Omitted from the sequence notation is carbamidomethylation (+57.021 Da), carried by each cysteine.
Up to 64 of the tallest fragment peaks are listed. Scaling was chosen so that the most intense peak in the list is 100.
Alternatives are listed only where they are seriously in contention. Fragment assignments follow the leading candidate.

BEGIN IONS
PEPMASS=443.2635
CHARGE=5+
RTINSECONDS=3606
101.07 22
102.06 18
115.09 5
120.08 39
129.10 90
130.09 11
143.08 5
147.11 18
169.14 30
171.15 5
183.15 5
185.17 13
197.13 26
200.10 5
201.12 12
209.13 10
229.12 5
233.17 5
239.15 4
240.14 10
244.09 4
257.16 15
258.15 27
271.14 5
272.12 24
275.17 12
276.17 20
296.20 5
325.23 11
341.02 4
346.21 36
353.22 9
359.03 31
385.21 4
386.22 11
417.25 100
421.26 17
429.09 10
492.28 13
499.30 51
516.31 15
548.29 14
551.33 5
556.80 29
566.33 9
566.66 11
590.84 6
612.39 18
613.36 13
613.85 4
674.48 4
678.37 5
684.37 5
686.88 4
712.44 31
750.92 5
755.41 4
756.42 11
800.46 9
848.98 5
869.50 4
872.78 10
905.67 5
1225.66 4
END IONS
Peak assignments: 147.11 is y1 +K; 275.17 is y2 +Q; 346.21 is y3 +A; 417.25 is y4 +A; 209.13 is y4++; 516.31 is y5 +V; 712.44 is y7 +PV; 129.10 is b2++ +KK; 756.42 is b6; 869.50 is b7 +L; 492.28 is b8++ +N; 556.80 is b9++ +E; 1225.66 is b10 +L; 686.88 is b11++ +F; 750.92 is b12++ +K; 848.98 is b14++ +PV; 566.33 is b14+++; 130.09 is y1-NH3; 257.16 is y2-H2O; 258.15 is y2-NH3; 548.29 is b9-NH3++; 678.37 is b11-NH3++; 115.09 is int AA-CO; 143.08 is int AA; 169.14 is int PV-CO; 197.13 is int PV; 200.10 is int AQ; 244.09 is int NE; 271.14 is int AAQ; 276.17 is int FK; 296.20 is int PVV; 325.23 is int KPV; 101.07 is Q immonium; 102.06 is E immonium; 120.08 is F immonium; 566.66 is b14+++ iso1
First choice: KKELQELNELFKPVVAAQK (prob. 99%)
Chemical formula: C101H170N26O29
Error: +8.3 ppm
Source protein: Zinc finger CCCH domain-containing protein 15 (ZC3H15, Q8WU90)
Taxon: Homo sapiens
Residues the ladder does not order: E3-E6, P13-V14

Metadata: Biological source: Homo sapiens. Experimental condition: extract: whole proteome; method: triplex SILAC (light/medium/heavy), basic reversed-phase fractionation, Q Exactive; silac mix: light DMSO, medium lenalidomide 1 uM, heavy lenalidomide 10 uM; fraction: 21. The protease used was trypsin. The experiment used HCD for fragmentation.